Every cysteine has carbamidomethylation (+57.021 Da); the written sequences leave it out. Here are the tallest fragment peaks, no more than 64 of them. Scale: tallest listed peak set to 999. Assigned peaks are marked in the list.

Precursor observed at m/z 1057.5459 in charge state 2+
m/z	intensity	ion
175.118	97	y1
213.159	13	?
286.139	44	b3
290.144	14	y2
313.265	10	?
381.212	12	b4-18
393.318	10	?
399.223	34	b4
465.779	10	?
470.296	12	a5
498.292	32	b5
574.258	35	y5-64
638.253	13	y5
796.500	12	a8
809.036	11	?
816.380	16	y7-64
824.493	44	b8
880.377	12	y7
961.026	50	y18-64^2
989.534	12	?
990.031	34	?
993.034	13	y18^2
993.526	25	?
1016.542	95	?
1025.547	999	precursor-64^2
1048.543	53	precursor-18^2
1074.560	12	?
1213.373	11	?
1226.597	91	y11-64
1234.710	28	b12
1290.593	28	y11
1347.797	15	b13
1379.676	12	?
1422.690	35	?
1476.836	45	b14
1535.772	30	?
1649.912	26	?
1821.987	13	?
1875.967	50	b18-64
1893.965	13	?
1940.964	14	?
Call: EGVLVIGRPIAEIESNM[+15.9949]DR [99%]
PTMs: oxidation on M17; Molecular formula: C89H152N26O31S; Calculated mass: 2113.0838 Da; Precursor mass error: -3.1 ppm; Matched intensity: 82%; Bonds covered: 10 of 18; Species: Flavobacterium johnsoniae; Precursor neutral mass: 2113.077 Da; Order taken from the database: G2-V3, I6-R8, P9-E12, S15-M17

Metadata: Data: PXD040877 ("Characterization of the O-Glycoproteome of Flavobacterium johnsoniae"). Sampled organism(s): Flavobacterium johnsoniae UW101. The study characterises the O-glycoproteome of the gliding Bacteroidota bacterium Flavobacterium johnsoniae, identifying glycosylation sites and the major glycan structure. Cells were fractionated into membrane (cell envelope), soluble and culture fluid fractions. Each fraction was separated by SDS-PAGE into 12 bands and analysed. Sample conditions: strain: UW101; extract: SDS-PAGE gel bands, trypsin digest. The sample was digested using trypsin. Acquired on Orbitrap Fusion Lumos.